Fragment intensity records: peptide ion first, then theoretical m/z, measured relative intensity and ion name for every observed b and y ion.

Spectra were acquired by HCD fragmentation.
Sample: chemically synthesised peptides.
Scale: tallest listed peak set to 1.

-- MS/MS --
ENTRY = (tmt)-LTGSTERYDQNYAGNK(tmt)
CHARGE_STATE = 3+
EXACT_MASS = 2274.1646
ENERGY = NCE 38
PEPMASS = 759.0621
#m/z,Rel. Int.,assignment
547.340,1.000,y3
343.254,0.910,b1
376.276,0.880,y1
618.377,0.860,y4
626.822,0.670,b9++
588.355,0.560,b4
818.446,0.510,b6
689.403,0.470,b5
444.302,0.370,b2
1023.542,0.370,y7
781.441,0.360,y5
501.323,0.340,b3
490.319,0.250,y2
1252.637,0.200,b9
895.484,0.190,y6
487.777,0.160,b7++
747.873,0.160,b11++
1301.632,0.140,y9
729.370,0.120,y10++
1138.569,0.110,y8
829.405,0.090,b12++
966.966,0.070,y15++
391.224,0.060,y5++
569.309,0.050,b8++
690.852,0.050,b10++

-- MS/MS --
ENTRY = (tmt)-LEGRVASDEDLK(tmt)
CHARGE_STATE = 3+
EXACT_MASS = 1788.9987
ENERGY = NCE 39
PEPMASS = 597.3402
#m/z,Rel. Int.,assignment
489.360,1.000,y2
529.296,0.900,b8++
651.330,0.840,b10++
376.276,0.740,y1
472.297,0.410,b2
733.429,0.410,y4
343.254,0.300,b1
604.387,0.290,y3
343.213,0.280,b4++
1301.653,0.260,b10
935.488,0.190,y6
1006.525,0.170,y7
1057.584,0.170,b8
659.862,0.150,y10++
848.456,0.140,y5
593.817,0.090,b9++
1105.594,0.090,y8
471.782,0.050,b7++
707.872,0.050,b11++
685.419,0.040,b4
428.266,0.030,b6++
1186.627,0.030,b9
1414.738,0.030,b11
392.748,0.020,b5++
855.525,0.020,b6
942.557,0.020,b7

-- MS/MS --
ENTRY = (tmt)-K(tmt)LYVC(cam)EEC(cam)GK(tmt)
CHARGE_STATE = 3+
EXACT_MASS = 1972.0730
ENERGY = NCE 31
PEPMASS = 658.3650
#m/z,Rel. Int.,assignment
626.362,1.000,b6++
432.291,0.770,b3++
481.826,0.730,b4++
593.328,0.620,y3
433.297,0.570,y2
690.883,0.570,b7++
1011.444,0.570,y6
561.841,0.500,b5++
376.276,0.410,y1
722.370,0.410,y4
851.413,0.300,y5
350.760,0.260,b2++
1110.512,0.220,y7
770.899,0.190,b8++
962.644,0.190,b4
799.410,0.160,b9++
506.225,0.140,y6++
294.218,0.120,b1++
1273.575,0.120,y8
1386.660,0.080,y9

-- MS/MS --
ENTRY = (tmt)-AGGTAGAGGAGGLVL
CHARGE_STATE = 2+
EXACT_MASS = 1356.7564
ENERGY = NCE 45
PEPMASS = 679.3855
#m/z,Rel. Int.,assignment
644.357,1.000,b6
829.437,0.480,b9
231.170,0.370,y2
132.102,0.320,y1
587.335,0.320,b5
715.394,0.310,b7
516.298,0.300,b4
301.207,0.250,b1
1014.517,0.220,b12
772.415,0.210,b8
957.495,0.170,b11
900.474,0.090,b10
529.334,0.040,y6

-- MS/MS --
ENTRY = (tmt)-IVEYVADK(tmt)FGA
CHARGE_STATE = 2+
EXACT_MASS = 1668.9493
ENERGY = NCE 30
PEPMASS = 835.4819
#m/z,Rel. Int.,assignment
651.403,1.000,y4
343.254,0.900,b1
688.913,0.600,b8++
762.447,0.590,b9++
1019.561,0.560,b7
571.365,0.520,b3
442.323,0.470,b2
837.467,0.410,y6
833.497,0.360,b5
734.429,0.350,b4
1327.710,0.320,y10
790.958,0.250,b10++
1099.599,0.230,y8
936.535,0.200,y7
1228.641,0.200,y9
766.430,0.170,y5
904.534,0.130,b6

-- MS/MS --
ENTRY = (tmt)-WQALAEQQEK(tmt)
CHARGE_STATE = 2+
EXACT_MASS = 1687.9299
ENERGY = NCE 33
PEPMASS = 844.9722
#m/z,Rel. Int.,assignment
416.250,1.000,b1
544.308,1.000,b2
615.345,1.000,b3
376.276,0.900,y1
728.429,0.800,b4
961.515,0.700,y6
761.435,0.500,y4
799.466,0.500,b5
890.478,0.500,y5
928.509,0.500,b6
1145.636,0.500,y8
505.318,0.400,y2
633.377,0.400,y3
1074.599,0.400,y7
1273.695,0.400,y9
1056.568,0.200,b7
1184.626,0.200,b8
1313.669,0.200,b9

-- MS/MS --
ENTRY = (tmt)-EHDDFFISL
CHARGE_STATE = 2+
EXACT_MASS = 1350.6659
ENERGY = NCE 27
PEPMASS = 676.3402
#m/z,Rel. Int.,assignment
510.735,1.000,b6++
437.201,0.710,b5++
497.237,0.310,y8++
1020.462,0.230,b6
219.134,0.210,y2
567.277,0.180,b7++
610.793,0.170,b8++
611.299,0.130,b3
873.394,0.130,b5
363.666,0.110,b4++
1133.547,0.070,b7
726.326,0.060,b4
332.218,0.050,y3
132.102,0.020,y1
496.272,0.010,b2

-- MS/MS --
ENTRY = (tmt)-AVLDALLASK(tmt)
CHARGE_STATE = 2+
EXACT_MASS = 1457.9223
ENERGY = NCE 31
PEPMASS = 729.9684
#m/z,Rel. Int.,assignment
628.387,1.000,b4
831.550,0.990,y6
400.276,0.550,b2
1059.661,0.530,y8
534.345,0.460,y3
812.508,0.400,b6
946.577,0.370,y7
647.429,0.320,y4
925.592,0.320,b7
699.424,0.270,b5
376.276,0.250,y1
996.629,0.250,b8
513.360,0.240,b3
463.308,0.220,y2
301.207,0.210,b1
760.513,0.190,y5
1158.729,0.150,y9
1083.661,0.060,b9

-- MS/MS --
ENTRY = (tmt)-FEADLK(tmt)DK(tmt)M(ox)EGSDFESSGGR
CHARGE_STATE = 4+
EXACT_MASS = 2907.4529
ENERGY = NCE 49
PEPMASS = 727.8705
#m/z,Rel. Int.,assignment
692.345,1.000,b4
739.337,0.710,y7
175.119,0.540,y1
506.281,0.460,b2
463.226,0.410,y5
377.239,0.300,b1
289.162,0.180,y3
376.194,0.180,y4
577.318,0.180,b3
998.417,0.150,y10
639.361,0.140,b7++
854.364,0.130,y8
805.429,0.120,b5
232.140,0.080,y2
1127.460,0.070,y11
592.269,0.060,y6
941.396,0.040,y9
471.202,0.030,y9++
581.847,0.030,b6++